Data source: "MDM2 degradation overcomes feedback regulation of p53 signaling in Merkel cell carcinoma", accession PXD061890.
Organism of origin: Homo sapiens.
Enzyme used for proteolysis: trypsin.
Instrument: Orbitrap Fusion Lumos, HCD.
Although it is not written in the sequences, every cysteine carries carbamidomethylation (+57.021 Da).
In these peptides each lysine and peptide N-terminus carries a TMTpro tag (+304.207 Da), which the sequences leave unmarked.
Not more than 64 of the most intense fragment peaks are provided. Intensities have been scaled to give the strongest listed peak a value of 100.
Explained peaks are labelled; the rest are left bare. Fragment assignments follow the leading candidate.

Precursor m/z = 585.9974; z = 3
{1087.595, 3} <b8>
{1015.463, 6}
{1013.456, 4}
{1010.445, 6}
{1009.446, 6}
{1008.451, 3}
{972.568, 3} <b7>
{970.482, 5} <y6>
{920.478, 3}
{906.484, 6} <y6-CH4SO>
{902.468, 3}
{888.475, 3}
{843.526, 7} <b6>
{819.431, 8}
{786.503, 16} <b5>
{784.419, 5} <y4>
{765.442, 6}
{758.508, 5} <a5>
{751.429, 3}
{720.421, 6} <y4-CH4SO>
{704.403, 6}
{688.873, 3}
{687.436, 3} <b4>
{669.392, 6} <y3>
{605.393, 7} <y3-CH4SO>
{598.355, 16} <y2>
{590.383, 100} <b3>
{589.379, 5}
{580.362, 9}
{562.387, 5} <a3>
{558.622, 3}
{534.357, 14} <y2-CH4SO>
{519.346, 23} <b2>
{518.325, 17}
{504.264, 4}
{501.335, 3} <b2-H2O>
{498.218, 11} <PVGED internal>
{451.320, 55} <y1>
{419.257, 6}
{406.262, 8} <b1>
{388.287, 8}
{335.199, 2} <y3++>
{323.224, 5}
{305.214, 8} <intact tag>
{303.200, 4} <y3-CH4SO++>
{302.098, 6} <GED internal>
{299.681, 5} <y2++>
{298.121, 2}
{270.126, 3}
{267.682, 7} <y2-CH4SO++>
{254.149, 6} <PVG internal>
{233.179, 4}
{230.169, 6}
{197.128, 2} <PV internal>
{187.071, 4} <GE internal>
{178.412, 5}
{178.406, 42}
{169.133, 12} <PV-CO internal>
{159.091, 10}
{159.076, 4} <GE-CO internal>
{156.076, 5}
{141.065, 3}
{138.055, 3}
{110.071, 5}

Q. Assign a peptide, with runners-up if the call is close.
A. TLAPVGEDAM(+15.99)K [firm, 99%]

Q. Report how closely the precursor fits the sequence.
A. The calculated m/z is 585.9984, so the error is -1.7 ppm.

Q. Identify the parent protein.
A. Symplekin (SYMPK, Q92797), residues 1246 to 1256.